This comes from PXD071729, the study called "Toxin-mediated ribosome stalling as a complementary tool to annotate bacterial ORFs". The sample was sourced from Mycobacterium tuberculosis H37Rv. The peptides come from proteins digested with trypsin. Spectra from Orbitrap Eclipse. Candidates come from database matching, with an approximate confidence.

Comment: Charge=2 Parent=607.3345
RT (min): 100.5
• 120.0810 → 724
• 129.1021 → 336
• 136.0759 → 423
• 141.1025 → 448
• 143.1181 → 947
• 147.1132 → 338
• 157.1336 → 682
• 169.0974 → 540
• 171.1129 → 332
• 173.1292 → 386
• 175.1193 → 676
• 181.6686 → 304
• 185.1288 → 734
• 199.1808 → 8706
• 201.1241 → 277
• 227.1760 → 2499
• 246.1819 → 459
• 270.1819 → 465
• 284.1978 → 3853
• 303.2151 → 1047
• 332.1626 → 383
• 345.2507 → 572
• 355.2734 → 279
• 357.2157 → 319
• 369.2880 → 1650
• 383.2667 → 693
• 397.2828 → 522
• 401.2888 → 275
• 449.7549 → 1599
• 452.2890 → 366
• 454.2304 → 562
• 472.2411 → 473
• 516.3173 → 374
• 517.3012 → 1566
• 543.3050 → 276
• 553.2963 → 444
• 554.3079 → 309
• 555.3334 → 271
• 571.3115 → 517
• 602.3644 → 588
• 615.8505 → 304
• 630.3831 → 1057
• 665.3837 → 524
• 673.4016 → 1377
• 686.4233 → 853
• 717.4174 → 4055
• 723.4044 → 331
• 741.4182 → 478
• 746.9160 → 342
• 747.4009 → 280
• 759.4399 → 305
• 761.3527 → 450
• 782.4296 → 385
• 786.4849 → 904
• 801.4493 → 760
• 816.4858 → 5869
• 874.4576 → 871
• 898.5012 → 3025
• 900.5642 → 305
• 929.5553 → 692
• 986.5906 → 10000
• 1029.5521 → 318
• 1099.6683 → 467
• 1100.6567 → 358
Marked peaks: 157.1336 a2+; 175.1193 y1+; 185.1288 b2+; 401.2888 y3+; 449.7549 y8++; 516.3173 y4+; 686.4233 y6+; 801.4493 y7+; 898.5012 y8+; 1029.5521 y9+
Sequence: LAMPDAVDLLR (prob. 0.90)
Modifications: none | Error: +0.7 ppm | Cleavages seen: 7 of 10 | Source protein: Probable PhiRv1 integrase (Rv1586c, O06604) | Species: Mycobacterium tuberculosis | Observed mass: 1212.654 Da
Probably mixed in: LIGIVSIGDVVK, charge 2, m/z 606.88; its peaks: 147.1132 y1+; 227.1760 b2+; 246.1819 y2+; 284.1978 b3+; 345.2507 y3+; 397.2828 b4+; 517.3012 y5+; 630.3831 y6+; 717.4174 y7+; 816.4858 y8+; 986.5906 y10+